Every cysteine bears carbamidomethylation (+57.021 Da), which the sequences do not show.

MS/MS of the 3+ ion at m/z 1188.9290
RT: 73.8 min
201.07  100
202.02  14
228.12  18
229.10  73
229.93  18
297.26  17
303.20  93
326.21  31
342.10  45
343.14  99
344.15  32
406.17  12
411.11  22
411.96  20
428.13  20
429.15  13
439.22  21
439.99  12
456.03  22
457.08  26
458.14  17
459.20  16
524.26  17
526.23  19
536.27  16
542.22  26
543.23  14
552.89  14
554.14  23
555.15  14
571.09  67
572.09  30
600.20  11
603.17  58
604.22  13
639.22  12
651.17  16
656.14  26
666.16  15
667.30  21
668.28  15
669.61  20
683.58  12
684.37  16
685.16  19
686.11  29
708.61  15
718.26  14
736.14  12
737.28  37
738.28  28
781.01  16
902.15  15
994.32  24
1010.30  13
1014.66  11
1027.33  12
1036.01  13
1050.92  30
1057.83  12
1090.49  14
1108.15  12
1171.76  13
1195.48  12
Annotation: y2 +KR at 303.20; y5 +AND at 603.17; y6 +D at 718.26; y17 2+ at 994.32; y18 2+ +L at 1050.92; y19 2+ +D at 1108.15; b2 +DI at 229.10; b3 +L at 342.10; b4 +N at 456.03; b5 +D at 571.09; b6 +I at 684.37; b9 +DDI at 1027.33; b5-NH3 at 554.14; b6-H2O at 666.16; b6-NH3 at 667.30; b9-NH3 at 1010.30; a2 at 201.07; b5 M+1 at 572.09; y5 M+1 at 604.22
Rank 1: DILNDIDDILPLDLFSTETFKDELADANDKR
Match probability: 90%
Formula: C156H246N38O57
Monoisotopic mass: 3563.7519 Da
Mass error: +3.7 ppm
Bonds covered: 12 of 30
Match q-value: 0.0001
Taxon: Bacillus subtilis
Measured neutral mass: 3563.765 Da
Residues whose order the peaks leave open: D1-I2, D7-I9, L10-L12, F15-A25, A27-D29, K30-R31

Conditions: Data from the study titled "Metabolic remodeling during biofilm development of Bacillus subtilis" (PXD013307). The sample under study is from Bacillus subtilis subsp. subtilis NCIB 3610 = ATCC 6051 = DSM 10. Experimental condition: strain: NCIB 3610; material: pellicle biofilm cells; time: 28 h. Protein digestion was performed with trypsin. The method of fragmentation was HCD. Fragment masses are of low resolution, good to about 0.5 m/z.